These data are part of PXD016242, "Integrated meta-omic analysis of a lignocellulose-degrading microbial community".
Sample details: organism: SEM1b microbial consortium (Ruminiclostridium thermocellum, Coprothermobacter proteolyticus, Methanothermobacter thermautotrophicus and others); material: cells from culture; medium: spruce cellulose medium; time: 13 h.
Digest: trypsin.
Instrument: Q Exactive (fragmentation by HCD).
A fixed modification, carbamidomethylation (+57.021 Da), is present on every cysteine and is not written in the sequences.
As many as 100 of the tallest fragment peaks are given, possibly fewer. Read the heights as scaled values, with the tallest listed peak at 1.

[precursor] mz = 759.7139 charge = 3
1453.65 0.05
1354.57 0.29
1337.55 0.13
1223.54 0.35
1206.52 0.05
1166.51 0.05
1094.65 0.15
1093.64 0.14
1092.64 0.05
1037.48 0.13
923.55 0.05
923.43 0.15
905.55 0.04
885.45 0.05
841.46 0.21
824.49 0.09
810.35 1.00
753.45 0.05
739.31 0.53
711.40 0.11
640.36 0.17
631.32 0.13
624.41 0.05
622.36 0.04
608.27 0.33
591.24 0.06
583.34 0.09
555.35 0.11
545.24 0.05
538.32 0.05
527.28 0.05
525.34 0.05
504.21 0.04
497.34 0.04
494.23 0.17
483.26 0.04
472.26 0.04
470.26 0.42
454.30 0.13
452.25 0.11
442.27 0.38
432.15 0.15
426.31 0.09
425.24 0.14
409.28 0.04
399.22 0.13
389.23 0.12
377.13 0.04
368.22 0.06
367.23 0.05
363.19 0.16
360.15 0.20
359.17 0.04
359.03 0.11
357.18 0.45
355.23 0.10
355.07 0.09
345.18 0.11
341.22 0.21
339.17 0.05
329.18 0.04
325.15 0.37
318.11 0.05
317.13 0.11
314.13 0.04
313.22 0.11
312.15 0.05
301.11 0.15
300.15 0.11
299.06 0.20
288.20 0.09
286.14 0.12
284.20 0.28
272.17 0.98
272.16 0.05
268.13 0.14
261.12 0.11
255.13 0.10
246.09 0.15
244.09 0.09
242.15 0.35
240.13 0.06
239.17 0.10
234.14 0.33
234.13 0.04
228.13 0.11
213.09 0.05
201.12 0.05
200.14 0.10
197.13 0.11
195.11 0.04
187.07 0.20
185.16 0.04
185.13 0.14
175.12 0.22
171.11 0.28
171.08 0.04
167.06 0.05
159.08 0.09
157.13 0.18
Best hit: ADIGLIGLAVMGENLAMNMESK
Est. probability: 99%
Calculated monoisotopic mass: 2276.1215 Da
Mass error: -0.7 ppm
Matched intensity: 64%
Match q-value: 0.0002
Taxon: Thermoclostridium stercorarium
Observed mass: 2276.120 Da
Order not shown by the fragments: A1-D2, S21-K22
Annotated peaks:
- y2, 234.14
- y3, 363.19
- y4, 494.23
- y5, 608.27
- y6, 739.31
- y7, 810.35
- y8, 923.43
- y9, 1037.48
- y10, 1166.51
- y11, 1223.54
- y12, 1354.57
- y13, 1453.65
- b2, 187.07
- b3, 300.15
- b4, 357.18
- b5, 470.26
- b6, 583.34
- b7, 640.36
- b8, 753.45
- b9, 824.49
- b10, 923.55
- y3-H2O, 345.18
- y5-NH3, 591.24
- y11-NH3, 1206.52
- y12-NH3, 1337.55
- b4-H2O, 339.17
- b5-H2O, 452.25
- b7-H2O, 622.36
- b10-H2O, 905.55
- a2, 159.08
- a3, 272.16
- a4, 329.18
- a5, 442.27
- a6, 555.35
- internal LA-CO, 157.13
- internal IG, 171.11
- internal LA, 185.13
- internal NL-CO, 200.14
- internal NL, 228.13
- internal GLA, 242.15
- internal EN, 244.09
- internal MN, 246.09
- internal IGL, 284.20
- internal DIG, 286.14
- internal GEN, 301.11
- internal AMN, 317.13
- internal MGE, 318.11
- internal GLIG, 341.22
- internal IGLA, 355.23
- internal AVMG, 359.17
- internal MNM, 377.13
- internal DIGL, 399.22
- internal MGEN, 432.15